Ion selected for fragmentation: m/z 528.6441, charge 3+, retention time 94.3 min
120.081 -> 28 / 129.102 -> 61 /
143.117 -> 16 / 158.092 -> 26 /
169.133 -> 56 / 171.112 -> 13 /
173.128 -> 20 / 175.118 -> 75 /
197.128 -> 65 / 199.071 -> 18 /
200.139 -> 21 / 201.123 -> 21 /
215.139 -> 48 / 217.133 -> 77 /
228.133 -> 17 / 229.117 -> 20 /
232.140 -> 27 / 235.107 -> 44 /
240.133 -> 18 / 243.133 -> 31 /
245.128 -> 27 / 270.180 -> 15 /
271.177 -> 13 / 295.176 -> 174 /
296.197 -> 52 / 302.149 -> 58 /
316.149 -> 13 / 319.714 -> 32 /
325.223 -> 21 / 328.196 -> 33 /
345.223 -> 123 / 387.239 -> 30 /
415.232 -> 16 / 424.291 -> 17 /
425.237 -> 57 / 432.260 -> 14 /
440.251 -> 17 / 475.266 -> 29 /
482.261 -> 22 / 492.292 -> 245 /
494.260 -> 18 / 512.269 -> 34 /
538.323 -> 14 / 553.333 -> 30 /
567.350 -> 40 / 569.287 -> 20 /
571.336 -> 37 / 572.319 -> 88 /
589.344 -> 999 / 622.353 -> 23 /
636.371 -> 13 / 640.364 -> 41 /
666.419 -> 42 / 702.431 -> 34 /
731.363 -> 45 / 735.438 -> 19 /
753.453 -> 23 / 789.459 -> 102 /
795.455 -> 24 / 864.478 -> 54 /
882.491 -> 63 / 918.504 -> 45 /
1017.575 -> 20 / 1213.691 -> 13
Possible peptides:
  LEKPVVESLPFGLR [0.99]
Modified residues: none
Elemental formula: C74H122N18O20
Intensity explained: 83%
Cleavages seen: 10 of 13
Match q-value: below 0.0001
Neutral mass: 1582.910 Da
Fragment ions: 175.118 [y1] | 345.223 [y3] | 492.292 [y4] | 589.344 [y5] | 295.176 [y5²⁺] | 702.431 [y6] | 789.459 [y7] | 918.504 [y8] | 1017.575 [y9] | 1213.691 [y11] | 243.133 [b2] | 567.350 [b5] | 666.419 [b6] | 795.455 [b7] | 882.491 [b8] | 158.092 [y1-NH3] | 271.177 [y2-NH3] | 328.196 [y3-NH3] | 475.266 [y4-NH3] | 572.319 [y5-NH3] | 864.478 [b8-H2O] | 215.139 [a2] | 143.117 [internal-GL-CO] | 169.133 [internal-PV-CO] | 171.112 [internal-GL] | 173.128 [internal-SL-CO] | 197.128 [internal-PV] | 201.123 [internal-SL] | 217.133 [internal-PF-CO] | 229.117 [internal-VE] | 245.128 [internal-PF] | 296.197 [internal-PVV] | 302.149 [internal-PFG] | 316.149 [internal-VES] | 325.223 [internal-KPV] | 415.232 [internal-LPFG] | 424.291 [internal-KPVV] | 425.237 [internal-PVVE] | 512.269 [internal-PVVES] | 120.081 [F immonium]

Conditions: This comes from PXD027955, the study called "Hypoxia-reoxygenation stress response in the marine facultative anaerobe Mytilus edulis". Biological source: Mytilus edulis. Experimental condition: material: digestive gland mitochondria; extract: phosphoprotein enrichment; treatment: normoxic control. Protease used: trypsin. What were the spectra measured on? Q Exactive.